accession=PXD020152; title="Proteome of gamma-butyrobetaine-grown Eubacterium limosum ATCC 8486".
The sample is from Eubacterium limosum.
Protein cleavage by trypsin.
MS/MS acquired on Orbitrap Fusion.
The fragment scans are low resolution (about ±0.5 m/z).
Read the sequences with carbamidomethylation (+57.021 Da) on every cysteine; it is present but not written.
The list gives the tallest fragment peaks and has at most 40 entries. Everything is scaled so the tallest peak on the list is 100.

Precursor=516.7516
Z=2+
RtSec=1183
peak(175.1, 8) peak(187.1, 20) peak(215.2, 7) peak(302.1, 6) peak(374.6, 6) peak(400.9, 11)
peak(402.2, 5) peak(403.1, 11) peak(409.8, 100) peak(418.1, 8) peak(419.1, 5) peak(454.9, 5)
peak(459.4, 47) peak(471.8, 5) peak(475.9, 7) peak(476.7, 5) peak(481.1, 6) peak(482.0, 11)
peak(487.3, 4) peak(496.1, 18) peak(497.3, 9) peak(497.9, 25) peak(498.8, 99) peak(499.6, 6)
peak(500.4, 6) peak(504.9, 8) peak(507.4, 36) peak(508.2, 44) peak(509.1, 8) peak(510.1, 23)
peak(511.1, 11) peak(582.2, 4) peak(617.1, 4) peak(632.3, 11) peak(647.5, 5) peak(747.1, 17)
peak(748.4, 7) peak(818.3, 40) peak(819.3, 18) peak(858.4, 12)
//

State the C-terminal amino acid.
It is arginine (R).

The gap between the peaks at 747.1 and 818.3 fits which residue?
The observed gap, 71.2, agrees with the residue mass of alanine (A), 71.0.

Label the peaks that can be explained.
175.1 -> y1 | 418.1 -> y3 | 632.3 -> y5 | 747.1 -> y6 | 818.3 -> y7 | 409.8 -> y7++ | 459.4 -> y8++ | 215.2 -> b2 | 858.4 -> b8 | 500.4 -> y4-NH3 | 187.1 -> a2 | 507.4 -> precursor-H2O++ | 819.3 -> y7 isotope

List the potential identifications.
{"DVADDVKDR": 0.99}

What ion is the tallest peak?
You are looking at y7++ at m/z 409.8, which corresponds to the last 7 residues (ADDVKDR), charge 2+.

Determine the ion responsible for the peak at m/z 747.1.
At m/z 747.1 the ion is y6, which denotes the last 6 residues (DDVKDR), charge 1+.

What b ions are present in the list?
b2 and b8.